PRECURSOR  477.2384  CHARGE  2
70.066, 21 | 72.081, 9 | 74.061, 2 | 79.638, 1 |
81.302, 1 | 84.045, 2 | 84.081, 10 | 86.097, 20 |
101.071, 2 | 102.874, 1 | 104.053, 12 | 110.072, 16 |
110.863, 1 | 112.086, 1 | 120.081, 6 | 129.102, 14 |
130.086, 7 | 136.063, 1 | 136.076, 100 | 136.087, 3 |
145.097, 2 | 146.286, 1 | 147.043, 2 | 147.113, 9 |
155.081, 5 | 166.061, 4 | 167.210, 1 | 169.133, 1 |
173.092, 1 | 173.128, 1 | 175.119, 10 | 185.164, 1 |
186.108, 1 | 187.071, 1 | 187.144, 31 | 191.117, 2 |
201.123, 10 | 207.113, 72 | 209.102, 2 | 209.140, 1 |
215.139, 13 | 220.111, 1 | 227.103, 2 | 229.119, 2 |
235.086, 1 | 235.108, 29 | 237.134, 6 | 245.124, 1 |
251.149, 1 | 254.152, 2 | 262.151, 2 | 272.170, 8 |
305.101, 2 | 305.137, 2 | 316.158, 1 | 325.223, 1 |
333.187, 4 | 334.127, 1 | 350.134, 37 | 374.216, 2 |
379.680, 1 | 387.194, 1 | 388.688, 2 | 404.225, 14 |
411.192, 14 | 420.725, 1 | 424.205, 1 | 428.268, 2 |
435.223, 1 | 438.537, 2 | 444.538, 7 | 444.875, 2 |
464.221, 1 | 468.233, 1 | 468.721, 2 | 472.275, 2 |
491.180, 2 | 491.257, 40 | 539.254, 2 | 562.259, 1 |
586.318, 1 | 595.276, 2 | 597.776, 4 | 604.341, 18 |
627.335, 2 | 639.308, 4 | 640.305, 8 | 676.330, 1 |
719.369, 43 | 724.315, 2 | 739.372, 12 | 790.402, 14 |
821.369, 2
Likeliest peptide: YADLSAASR
Conf.: confident
Calculated monoisotopic mass: 952.4614 Da | Mass error: +0.9 ppm | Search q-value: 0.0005 | From protein: Glutathione S-transferase (PSYICH_LOCUS7265, A0A9P0CW63) | Position in protein: 7-15 | Observed mass: 952.462 Da
Annotation:
mz,ion
175.119,y1 +R
262.151,y2 +S
333.187,y3 +A
404.225,y4 +A
491.257,y5 +S
604.341,y6 +L
719.369,y7 +D
790.402,y8 +A
235.108,b2 +YA
350.134,b3 +D
245.124,y2-NH3
316.158,y3-NH3
387.194,y4-NH3
207.113,a2
468.233,parent-H2O(2+)
468.721,parent-NH3(2+)
173.128,internal LS-CO
187.071,internal AD
201.123,internal LS
229.119,internal DL
86.097,imm(L/I)
112.086,imm(R-NH3)
136.076,imm(Y)

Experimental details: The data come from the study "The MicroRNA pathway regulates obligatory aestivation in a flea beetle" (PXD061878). The sample derives from Psylliodes chrysocephalus. Experimental condition: material: whole body, adult females (pool of 4). Proteolysis was carried out with trypsin. Which instrument and fragmentation? Q Exactive and HCD.